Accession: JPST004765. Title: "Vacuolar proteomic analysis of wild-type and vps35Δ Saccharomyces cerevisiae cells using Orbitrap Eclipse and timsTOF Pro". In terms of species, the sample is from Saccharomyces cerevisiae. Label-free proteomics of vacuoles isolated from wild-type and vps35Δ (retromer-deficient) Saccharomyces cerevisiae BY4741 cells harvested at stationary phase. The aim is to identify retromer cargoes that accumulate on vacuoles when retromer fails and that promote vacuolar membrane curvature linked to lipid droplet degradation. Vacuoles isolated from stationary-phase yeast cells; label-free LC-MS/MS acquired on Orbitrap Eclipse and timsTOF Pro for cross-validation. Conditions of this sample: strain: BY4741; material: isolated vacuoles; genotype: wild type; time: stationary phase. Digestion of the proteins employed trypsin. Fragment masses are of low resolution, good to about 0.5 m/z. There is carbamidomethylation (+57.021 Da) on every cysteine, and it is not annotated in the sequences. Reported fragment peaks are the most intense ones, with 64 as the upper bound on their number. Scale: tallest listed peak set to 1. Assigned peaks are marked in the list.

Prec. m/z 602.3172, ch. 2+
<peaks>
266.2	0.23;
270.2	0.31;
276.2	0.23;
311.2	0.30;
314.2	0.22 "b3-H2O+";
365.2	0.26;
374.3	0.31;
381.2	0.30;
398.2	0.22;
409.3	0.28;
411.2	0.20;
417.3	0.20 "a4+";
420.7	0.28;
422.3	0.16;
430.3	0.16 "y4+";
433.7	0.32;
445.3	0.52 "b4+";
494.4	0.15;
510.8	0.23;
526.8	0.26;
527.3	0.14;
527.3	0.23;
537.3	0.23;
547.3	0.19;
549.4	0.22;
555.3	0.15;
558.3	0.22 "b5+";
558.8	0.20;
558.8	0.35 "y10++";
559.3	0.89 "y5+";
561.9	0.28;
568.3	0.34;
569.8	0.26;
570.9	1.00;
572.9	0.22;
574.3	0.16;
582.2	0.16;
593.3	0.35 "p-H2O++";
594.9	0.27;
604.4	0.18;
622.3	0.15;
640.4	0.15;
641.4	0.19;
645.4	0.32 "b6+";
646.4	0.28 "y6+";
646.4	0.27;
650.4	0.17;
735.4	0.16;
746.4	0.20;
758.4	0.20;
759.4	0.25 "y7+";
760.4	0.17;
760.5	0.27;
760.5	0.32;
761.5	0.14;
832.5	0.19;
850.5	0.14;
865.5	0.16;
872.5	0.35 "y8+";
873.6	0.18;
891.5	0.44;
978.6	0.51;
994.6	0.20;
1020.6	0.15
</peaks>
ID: SPM[Oxidation]LISEVSPK
How sure: 99%
Chemical formula: C52H90N12O18S | Monoisotopic mass: 1202.6217 Da | Error: -1.5 ppm | Matched intensity: 25% | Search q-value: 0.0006 | Measured neutral mass: 1202.620 Da | Order not shown by the fragments: P2-M3, V8-K11